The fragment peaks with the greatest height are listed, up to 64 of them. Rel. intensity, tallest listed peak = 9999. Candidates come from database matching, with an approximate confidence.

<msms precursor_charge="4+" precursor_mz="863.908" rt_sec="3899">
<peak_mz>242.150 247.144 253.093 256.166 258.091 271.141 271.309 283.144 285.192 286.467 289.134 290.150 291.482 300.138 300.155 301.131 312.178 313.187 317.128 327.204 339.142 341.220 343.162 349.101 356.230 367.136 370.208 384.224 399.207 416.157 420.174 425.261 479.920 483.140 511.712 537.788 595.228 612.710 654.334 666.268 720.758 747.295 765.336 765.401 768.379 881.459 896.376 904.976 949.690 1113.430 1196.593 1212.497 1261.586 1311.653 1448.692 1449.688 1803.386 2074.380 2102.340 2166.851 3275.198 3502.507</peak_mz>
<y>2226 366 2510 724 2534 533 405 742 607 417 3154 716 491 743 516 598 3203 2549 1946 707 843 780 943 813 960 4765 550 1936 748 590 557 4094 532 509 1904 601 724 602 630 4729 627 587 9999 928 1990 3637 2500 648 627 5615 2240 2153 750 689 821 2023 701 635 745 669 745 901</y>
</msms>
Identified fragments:
* 312.178 = y2+
* 425.261 = y3+
* 654.334 = y5+
* 768.379 = y6+
* 881.459 = y7+
* 1196.593 = y10+
* 1448.692 = y12+
* 367.136 = b3+
* 595.228 = b5+
* 666.268 = b6+
* 765.336 = b7+
* 896.376 = b8+
* 1113.430 = b10+
* 1212.497 = b11+
* 339.142 = a3+
* 242.150 = GAL internal
* 253.093 = HD internal
* 256.166 = GVV internal
* 290.150 = AAF internal
* 300.138 = PMA internal
* 301.131 = YH internal
* 313.187 = GVVG internal
* 317.128 = C(cam)GV internal
* 327.204 = VVGA internal
* 341.220 = VGAL internal
* 343.162 = DIN internal
* 349.101 = MC(cam)G internal
* 399.207 = PMAV internal
* 416.157 = YHD internal
Putative peptide: (carb)-DAHPMAVMC(cam)GVVGALAAFYHDSLDINNDIHR (strong, 85%)
Modifications: carbamylation on the N-terminus and carbamidomethylation on C9 | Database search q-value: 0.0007 | Precursor neutral mass: 3451.603 Da

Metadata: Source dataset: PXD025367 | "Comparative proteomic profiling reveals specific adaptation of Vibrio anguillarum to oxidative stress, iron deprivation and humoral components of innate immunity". Sample organism: Vibrio anguillarum. Digestion enzyme: trypsin. How were the spectra acquired? On Q Exactive, using HCD.